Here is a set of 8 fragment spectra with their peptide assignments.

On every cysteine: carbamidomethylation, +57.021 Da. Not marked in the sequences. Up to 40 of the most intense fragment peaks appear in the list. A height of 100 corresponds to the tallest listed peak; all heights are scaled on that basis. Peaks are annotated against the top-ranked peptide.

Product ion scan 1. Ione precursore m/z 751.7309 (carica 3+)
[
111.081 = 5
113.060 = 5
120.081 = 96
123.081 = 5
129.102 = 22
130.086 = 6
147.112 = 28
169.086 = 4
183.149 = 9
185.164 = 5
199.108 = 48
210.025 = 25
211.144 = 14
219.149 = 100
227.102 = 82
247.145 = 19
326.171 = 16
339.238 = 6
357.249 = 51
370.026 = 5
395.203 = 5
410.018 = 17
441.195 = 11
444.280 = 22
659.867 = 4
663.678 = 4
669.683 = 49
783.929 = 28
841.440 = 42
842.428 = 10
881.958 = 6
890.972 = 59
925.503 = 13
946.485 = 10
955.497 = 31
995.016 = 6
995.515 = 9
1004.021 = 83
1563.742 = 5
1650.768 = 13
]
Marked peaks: 147.112 = y1 +K | 357.249 = y3 +PL | 444.280 = y4 +S | 659.867 = y12++ | 783.929 = y14++ +TF | 841.440 = y15++ +D | 890.972 = y16++ +V | 955.497 = y17++ +E | 1004.021 = y18++ +P | 669.683 = y18+++ | 247.145 = b2 +FV | 129.102 = y1-H2O | 130.086 = y1-NH3 | 339.238 = y3-H2O | 946.485 = y17-H2O++ | 995.016 = y18-H2O++ | 995.515 = y18-NH3++ | 219.149 = a2 | 183.149 = int PL-CO | 199.108 = int PE-CO | 211.144 = int PL | 227.102 = int PE | 326.171 = int VPE | 441.195 = int PEVD | 120.081 = F immonium
Rank 1: FVPEVDTFTRTTNSTLSPLK (90%)
Precursor mass error: +0.9 ppm
Explained intensity: 87%
Residues the ladder does not order: F1-V2, T7-F8, T9-L16, P18-L19

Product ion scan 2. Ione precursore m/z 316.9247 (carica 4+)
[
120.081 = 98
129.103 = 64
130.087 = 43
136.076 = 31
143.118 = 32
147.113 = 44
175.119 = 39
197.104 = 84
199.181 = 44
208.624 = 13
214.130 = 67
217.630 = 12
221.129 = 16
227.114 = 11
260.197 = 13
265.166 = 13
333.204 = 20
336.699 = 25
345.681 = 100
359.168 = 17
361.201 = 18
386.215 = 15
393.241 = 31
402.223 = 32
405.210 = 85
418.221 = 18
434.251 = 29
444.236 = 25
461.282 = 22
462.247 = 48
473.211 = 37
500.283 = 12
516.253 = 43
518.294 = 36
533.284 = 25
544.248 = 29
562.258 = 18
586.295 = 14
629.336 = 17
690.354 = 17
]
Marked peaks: 147.113 = y1 +K | 690.354 = y6 | 345.681 = y6++ | 402.223 = y7++ +I | 214.130 = b2 +GR | 361.201 = b3 +F | 462.247 = b4 +T | 129.103 = y1-H2O | 130.087 = y1-NH3 | 586.295 = y5-NH3 | 197.104 = b2-NH3 | 444.236 = b4-H2O | 333.204 = a3 | 434.251 = a4 | 359.168 = int SRD | 473.211 = int SRDN | 120.081 = F immonium
Rank 1: GRFTISRDNAK (99%)
Precursor mass error: +1.0 ppm
Explained intensity: 56%
Residues the ladder does not order: G1-R2, S6-A10

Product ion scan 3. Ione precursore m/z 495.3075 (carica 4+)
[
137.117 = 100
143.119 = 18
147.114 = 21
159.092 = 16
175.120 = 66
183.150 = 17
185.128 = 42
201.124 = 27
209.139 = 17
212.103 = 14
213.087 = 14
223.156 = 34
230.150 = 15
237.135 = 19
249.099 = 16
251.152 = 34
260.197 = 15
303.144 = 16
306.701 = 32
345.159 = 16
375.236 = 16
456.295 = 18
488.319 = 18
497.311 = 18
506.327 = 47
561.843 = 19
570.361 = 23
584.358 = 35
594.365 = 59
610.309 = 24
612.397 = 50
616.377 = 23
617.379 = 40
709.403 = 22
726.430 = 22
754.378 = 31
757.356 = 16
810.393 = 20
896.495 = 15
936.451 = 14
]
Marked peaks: 175.120 = y1 +R | 612.397 = y5 | 306.701 = y5++ | 506.327 = y9++ | 570.361 = y10++ +Q | 584.358 = y15+++ | 617.379 = y16+++ +V | 726.430 = b6 | 561.843 = y10-NH3++ | 709.403 = b6-NH3 | 185.128 = int AI | 230.150 = int TK
Rank 1: KVLRDNIQGITKPAIRR (90%)
Precursor mass error: +2.5 ppm
Explained intensity: 38%
Residues the ladder does not order: L3-N6, G9-K12, P13-R16

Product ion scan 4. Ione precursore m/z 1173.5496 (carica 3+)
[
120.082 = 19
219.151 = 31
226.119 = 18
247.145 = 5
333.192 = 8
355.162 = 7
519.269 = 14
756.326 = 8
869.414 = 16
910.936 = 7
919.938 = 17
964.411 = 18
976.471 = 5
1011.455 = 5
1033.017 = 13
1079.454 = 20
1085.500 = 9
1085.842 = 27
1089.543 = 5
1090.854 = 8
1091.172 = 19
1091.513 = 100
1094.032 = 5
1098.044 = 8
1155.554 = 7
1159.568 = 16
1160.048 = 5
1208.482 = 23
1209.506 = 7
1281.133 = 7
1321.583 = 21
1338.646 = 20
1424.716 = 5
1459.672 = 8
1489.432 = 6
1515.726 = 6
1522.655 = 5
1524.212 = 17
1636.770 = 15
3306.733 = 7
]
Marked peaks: 333.192 = y2 +WK | 519.269 = y3 +W | 964.411 = y7 | 1079.454 = y8 +D | 1208.482 = y9 +E | 1321.583 = y10 +L | 1094.032 = y18++ | 1159.568 = y19++ +M | 1459.672 = y24++ | 1524.212 = y25++ +E | 1636.770 = y27++ +PQ | 1091.513 = y27+++ | 247.145 = b2 +FV | 219.151 = a2 | 355.162 = int PQE | 120.082 = F immonium
Rank 1: FVPQENEDLEMRPGDIITLLEDSNEDWWK (90%)
Precursor mass error: -2.2 ppm
Explained intensity: 58%
Residues the ladder does not order: F1-V2, P3-Q4, N6-E10, R12-L19, S23-D26, W28-K29

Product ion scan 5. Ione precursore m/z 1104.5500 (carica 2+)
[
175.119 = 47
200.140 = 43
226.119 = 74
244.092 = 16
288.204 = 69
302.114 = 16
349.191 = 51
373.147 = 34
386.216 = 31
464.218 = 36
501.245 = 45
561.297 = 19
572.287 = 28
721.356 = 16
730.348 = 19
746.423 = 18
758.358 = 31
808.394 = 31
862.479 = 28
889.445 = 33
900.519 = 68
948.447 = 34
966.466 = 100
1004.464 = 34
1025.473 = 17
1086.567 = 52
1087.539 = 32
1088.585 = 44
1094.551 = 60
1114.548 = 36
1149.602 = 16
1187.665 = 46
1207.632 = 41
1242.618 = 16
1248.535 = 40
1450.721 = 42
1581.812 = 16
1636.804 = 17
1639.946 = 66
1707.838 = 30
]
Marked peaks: 349.191 = y3 +AMK | 464.218 = y4 +D | 721.356 = y6 +KE | 808.394 = y7 +S | 966.466 = y9 +GT | 1094.551 = y10 +K | 1207.632 = y11 +L | 1450.721 = y13 +NE | 1636.804 = y14 +W | 1707.838 = y15 +A | 200.140 = b2 +AK | 386.216 = b3 +W | 501.245 = b4 +D | 572.287 = b5 +A | 758.358 = b6 +W | 1242.618 = b10 | 948.447 = y9-H2O | 244.092 = int NE | 302.114 = int WD
Rank 1: AKWDAWNELKGTSKEDAMK (99%)
Precursor mass error: +7.9 ppm
Explained intensity: 46%
Residues the ladder does not order: A1-K2, N7-E8, G11-T12, K14-E15, A17-K19

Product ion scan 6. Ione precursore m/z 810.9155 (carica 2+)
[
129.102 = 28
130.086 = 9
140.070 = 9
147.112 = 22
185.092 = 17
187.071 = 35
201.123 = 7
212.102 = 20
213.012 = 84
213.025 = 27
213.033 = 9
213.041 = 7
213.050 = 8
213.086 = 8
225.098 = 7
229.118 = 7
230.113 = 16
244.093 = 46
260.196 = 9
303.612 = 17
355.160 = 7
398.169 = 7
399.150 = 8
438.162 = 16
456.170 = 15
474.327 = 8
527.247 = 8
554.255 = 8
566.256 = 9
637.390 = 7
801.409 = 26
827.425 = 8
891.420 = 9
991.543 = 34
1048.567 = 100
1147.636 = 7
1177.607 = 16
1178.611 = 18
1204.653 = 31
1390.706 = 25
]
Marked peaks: 147.112 = y1 +K | 260.196 = y2 +L | 474.327 = y4 +TL | 637.390 = y5 +Y | 991.543 = y8 +PQE | 1048.567 = y9 +G | 1147.636 = y10 +V | 1204.653 = y11 +G | 1390.706 = y13 +GE | 230.113 = b2 +QT | 129.102 = y1-H2O | 130.086 = y1-NH3 | 212.102 = b2-H2O | 213.086 = b2-NH3 | 398.169 = b4-H2O | 399.150 = b4-NH3 | 456.170 = b5-NH3 | 554.255 = b6-H2O | 801.409 = parent-H2O++ | 187.071 = int GE | 244.093 = int GEG | 355.160 = int PQE
Rank 1: QTGEGVGPQEYTLLK picked at isotope +1 (90%)
Explained intensity: 63%
Residues the ladder does not order: Q1-T2, G3-E4, P8-E10, T12-L13

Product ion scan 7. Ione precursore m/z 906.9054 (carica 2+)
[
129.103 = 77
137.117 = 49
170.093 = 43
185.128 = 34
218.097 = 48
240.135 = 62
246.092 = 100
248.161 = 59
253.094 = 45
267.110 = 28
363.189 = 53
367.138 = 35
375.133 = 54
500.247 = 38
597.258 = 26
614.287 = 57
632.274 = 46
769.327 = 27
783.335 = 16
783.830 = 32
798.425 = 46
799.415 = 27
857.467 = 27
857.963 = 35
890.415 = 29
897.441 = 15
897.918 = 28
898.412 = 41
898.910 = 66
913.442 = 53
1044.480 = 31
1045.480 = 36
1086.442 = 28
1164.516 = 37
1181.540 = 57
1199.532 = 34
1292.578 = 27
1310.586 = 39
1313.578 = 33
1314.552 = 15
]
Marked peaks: 248.161 = y2 +TK | 363.189 = y3 +D | 500.247 = y4 +H | 614.287 = y5 +N | 798.425 = y7 +AI | 913.442 = y8 +D | 1044.480 = y9 +M | 1181.540 = y10 +H | 1310.586 = y11 +E | 246.092 = b2 +NM | 375.133 = b3 +E | 632.274 = b5 +KE | 769.327 = b6 +H | 1086.442 = b9 +MDA | 1199.532 = b10 +I | 1313.578 = b11 +N | 783.335 = b13++ +HD | 129.103 = y1-H2O | 597.258 = y5-NH3 | 1164.516 = y10-NH3 | 1292.578 = y11-H2O | 218.097 = a2 | 185.128 = int AI | 253.094 = int HD | 267.110 = int EH | 367.138 = int NHD | 1045.480 = y9 isotope
Rank 1: NMEKEHMDAINHDTK (99%)
Precursor mass error: +1.8 ppm
Explained intensity: 71%
Residues the ladder does not order: N1-M2, T14-K15

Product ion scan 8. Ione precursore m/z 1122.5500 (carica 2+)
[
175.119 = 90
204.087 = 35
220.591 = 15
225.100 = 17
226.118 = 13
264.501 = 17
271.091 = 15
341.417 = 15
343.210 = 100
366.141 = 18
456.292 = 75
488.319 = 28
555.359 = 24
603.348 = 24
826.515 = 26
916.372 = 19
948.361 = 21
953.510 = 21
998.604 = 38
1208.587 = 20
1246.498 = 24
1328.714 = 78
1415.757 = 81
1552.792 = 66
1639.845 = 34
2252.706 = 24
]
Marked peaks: 175.119 = y1 +R | 343.210 = y3 +PA | 456.292 = y4 +L | 555.359 = y5 +V | 826.515 = y8 +GTI | 998.604 = y10 +AT | 1328.714 = y13 +SQD | 1415.757 = y14 +S | 1552.792 = y15 +H | 1639.845 = y16 +S | 916.372 = b9 | 1246.498 = b12 +SQD | 225.100 = int SH
Rank 1: SEESTASHSSQDATGTIVLPAR (90%)
Precursor mass error: +8.4 ppm
Explained intensity: 72%
Residues the ladder does not order: S1-A6, S10-D12, A13-T14, G15-I17, P20-A21

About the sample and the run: Sample: Homo sapiens. Digestion enzyme: trypsin. The peptide ions were fragmented by HCD.